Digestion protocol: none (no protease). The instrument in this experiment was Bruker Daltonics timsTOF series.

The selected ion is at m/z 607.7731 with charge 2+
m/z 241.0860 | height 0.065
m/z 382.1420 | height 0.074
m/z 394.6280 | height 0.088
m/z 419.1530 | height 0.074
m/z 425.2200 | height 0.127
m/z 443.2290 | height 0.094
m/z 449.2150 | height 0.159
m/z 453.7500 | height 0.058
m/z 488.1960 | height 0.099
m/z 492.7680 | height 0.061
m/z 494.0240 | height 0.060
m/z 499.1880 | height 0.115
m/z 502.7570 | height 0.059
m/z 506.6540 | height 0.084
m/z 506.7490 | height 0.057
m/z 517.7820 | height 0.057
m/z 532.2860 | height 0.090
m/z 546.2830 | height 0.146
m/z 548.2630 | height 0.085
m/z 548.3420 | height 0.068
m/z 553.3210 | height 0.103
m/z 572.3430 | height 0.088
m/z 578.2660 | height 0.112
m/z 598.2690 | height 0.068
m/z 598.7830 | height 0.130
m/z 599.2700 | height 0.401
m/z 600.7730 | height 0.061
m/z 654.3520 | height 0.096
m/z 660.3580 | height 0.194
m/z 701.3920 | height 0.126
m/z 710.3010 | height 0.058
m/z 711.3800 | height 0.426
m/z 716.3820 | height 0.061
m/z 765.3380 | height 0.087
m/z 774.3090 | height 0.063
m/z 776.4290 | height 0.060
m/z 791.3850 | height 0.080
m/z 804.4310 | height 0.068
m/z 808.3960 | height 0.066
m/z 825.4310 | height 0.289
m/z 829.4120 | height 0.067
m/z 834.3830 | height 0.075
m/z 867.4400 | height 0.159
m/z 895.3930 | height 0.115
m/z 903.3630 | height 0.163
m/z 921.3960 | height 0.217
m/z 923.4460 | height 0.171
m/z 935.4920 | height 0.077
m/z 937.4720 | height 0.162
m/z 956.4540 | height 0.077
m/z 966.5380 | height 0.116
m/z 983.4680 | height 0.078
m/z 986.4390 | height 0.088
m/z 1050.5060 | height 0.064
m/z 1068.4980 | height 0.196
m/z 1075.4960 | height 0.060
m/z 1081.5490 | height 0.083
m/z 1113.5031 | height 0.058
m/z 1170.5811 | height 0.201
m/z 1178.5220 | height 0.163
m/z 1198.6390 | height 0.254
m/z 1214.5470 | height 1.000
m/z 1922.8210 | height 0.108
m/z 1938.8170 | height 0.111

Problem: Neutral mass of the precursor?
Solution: Taking the proton mass 1.00728 off the m/z and then multiplying by 2 gives 1213.532 Da.

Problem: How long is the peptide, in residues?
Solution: The peptide is 10 residues long.

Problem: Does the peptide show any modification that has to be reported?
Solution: None.

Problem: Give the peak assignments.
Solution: y3 +MKF (425.2200) | y4 +K (553.3210) | y5 +T (654.3520) | y6 +G (711.3800) | y7 +N (825.4310) | y8 +M (956.4540) | b8 (921.3960) | y7-17 (808.3960) | y9-17 (1068.4980) | b2-18 (241.0860) | b8-18 (903.3630) | parent-18^2+ (598.7830) | parent-17^2+ (599.2700) | parent (1214.5470)

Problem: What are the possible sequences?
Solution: EEMNGTKMKF (very strong, 99%)